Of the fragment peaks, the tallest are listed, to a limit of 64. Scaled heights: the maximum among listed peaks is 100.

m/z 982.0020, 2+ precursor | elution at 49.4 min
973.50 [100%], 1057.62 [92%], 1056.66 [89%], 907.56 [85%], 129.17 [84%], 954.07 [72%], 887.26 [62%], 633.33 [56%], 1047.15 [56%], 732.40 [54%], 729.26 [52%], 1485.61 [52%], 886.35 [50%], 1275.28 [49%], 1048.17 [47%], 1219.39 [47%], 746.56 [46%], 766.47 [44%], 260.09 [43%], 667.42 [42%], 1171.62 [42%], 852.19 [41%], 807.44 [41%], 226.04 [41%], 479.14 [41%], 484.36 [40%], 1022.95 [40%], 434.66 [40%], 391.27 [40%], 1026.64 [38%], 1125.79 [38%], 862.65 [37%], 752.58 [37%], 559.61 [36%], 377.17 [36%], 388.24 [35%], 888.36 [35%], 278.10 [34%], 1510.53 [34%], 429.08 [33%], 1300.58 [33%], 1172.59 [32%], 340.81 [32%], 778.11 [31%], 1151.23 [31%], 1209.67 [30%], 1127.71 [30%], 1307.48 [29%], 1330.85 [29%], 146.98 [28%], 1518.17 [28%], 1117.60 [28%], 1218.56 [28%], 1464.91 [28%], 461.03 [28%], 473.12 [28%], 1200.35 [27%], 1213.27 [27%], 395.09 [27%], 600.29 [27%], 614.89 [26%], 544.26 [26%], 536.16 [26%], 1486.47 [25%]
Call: TFTEGQKDPNIVQNLMK (confidence 0.99)
Chemical formula: C85H139N23O28S | Theoretical neutral mass: 1961.9881 Da | Intensity explained: 27% | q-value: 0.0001 | Protein match: Calcium-binding protein p26olf (s100a11.L, Q6I803) | Residues: 159-175 | Observed mass: 1961.989 Da | Order taken from the database: T1-T3, Q6-K7, P9-I11, Q13-N14
Matched peaks:
129.17 → y1-H2O+
146.98 → y1+
260.09 → y2-H2O+
278.10 → y2+
391.27 → y3+
479.14 → b4+
536.16 → b5+
633.33 → y5+
732.40 → y6+
807.44 → y14++
907.56 → b8+
1056.66 → y9+
1171.62 → y10+
1172.59 → y10+ M+1
1330.85 → b12+

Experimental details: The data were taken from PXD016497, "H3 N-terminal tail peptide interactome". This sample is of Xenopus laevis origin. Recorded for this sample: material: egg extract; extract: biotinylated H3.3 N-terminal tail peptide pull-down, streptavidin beads. The proteins were cleaved with trypsin. Recorded with HCD fragmentation (instrument: Orbitrap Fusion). Expect fragment mass errors of up to 0.5 m/z.